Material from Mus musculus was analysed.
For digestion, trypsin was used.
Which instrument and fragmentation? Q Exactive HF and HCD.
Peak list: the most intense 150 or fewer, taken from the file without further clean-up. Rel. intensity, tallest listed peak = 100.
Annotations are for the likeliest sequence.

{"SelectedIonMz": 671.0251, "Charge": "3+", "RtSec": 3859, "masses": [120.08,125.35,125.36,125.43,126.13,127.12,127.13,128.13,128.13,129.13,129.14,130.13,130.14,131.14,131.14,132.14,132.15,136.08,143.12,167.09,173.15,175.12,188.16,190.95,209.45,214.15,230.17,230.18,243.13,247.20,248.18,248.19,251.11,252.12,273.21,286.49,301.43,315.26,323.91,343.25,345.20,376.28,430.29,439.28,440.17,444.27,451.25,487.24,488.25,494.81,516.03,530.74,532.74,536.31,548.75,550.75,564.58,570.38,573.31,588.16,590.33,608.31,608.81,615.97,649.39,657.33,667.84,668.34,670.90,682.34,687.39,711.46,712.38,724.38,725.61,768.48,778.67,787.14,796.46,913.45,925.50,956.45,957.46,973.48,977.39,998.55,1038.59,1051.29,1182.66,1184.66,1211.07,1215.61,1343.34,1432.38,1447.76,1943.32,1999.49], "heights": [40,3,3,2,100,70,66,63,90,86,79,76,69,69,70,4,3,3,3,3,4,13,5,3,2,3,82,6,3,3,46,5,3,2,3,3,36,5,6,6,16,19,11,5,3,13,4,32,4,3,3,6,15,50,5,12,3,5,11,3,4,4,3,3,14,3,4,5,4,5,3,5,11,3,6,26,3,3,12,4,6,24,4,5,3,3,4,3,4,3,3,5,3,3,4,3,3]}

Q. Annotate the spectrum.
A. 376.28 (y1+), 536.31 (y2+), 649.39 (y3+), 796.46 (y4+), 925.50 (y5+), 1038.59 (y6+), 345.20 (b1+), 444.27 (b2+), 573.31 (b3+), 973.48 (b6+), 487.24 (b6++), 1215.61 (b8+), 608.31 (b8++), 712.38 (b4-NH3+), 956.45 (b6-NH3+), 120.08 (imm(F)), 230.17 (intact tag), 126.13 (tag reporter), 127.12 (tag reporter), 127.13 (tag reporter), 128.13 (tag reporter), 128.13 (tag reporter), 129.13 (tag reporter), 129.14 (tag reporter), 130.13 (tag reporter), 130.14 (tag reporter), 131.14 (tag reporter), 131.14 (tag reporter), 132.14 (tag reporter isotope), 132.15 (tag reporter isotope), 608.81 (b8++ isotope), 957.46 (b6-NH3+ isotope)

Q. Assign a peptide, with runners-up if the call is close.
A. (+229.16)-DVEREDIEFIC(+57.02)K(+229.16)
Assignment confidence: 99%

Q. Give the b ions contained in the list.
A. b1, b2, b3, b6 and b8.

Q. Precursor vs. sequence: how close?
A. From the calculated m/z, 671.0239, an error of +1.8 ppm follows.

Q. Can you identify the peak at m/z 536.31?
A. The peak at m/z 536.31 is y2+: the last 2 residues (CK), charge 1+.

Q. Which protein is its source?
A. T-complex protein 1 subunit delta (Cct4, P80315), residues 327 to 338.